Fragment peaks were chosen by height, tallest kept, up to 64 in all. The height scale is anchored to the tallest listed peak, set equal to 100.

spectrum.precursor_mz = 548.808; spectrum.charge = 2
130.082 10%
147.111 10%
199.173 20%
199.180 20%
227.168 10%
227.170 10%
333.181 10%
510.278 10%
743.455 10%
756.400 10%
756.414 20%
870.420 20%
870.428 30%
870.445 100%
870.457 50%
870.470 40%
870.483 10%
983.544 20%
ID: LINFYLGEK, 0.85
Modifications: none | Monoisotopic mass: 1095.5964 Da | Matched intensity: 19% | Residues the ladder does not order: F4-L6, G7-E8
Peak assignments:
147.111	y_1
333.181	y_3
756.400	y_6
870.428	y_7
199.180	a_2

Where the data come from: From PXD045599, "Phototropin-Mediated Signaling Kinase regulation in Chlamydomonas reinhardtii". The sample was prepared from Chlamydomonas reinhardtii. Enzymatic digestion was performed using trypsin. Source instrument: TripleTOF 5600.